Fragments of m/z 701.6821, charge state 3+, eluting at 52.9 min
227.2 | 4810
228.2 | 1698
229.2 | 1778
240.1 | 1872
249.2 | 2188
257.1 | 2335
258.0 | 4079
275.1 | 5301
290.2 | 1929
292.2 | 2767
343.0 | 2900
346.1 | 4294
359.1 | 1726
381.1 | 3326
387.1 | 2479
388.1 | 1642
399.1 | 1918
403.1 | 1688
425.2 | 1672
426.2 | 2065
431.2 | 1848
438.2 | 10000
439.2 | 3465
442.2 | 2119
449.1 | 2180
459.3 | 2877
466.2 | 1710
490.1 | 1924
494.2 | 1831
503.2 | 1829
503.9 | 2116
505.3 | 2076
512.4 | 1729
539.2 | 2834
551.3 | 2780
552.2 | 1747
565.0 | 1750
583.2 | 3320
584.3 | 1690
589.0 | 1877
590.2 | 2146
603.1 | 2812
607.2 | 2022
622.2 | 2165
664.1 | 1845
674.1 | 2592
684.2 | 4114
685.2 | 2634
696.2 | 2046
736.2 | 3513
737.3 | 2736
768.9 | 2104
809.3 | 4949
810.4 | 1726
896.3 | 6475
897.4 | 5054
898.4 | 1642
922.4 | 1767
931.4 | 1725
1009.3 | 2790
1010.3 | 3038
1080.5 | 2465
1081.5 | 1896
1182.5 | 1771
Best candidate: ILC[Carbamidomethyl]GYSDITALC[Carbamidomethyl]NAIYQK [very strong]
PTMs: carbamidomethylation on C3 and carbamidomethylation on C12
Formula: C92H147N23O29S2
Mass error: +3.2 ppm
Intensity explained: 44%
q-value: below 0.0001
What each peak is: 438.2 y3; 896.3 y7; 275.1 y2; 809.3 b7; 227.2 b2; 684.2 b12++; 736.2 y6; 439.2 y3 13C; 1009.3 y8; 551.3 y4; 387.1 b3; 1080.5 y9; 257.1 y2-H2O; 622.2 y5; 505.3 y8++; 426.2 b4-H2O; 607.2 b5; 1081.5 y9 13C; 503.2 b9-H2O++; 922.4 b8; 512.4 b9++; 359.1 a3; 810.4 b7 13C

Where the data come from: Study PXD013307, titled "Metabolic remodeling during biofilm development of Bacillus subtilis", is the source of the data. The material is from Bacillus subtilis subsp. subtilis NCIB 3610 = ATCC 6051 = DSM 10. Cleaved with trypsin. Fragmentation by HCD. Fragment tolerance: 0.5 m/z.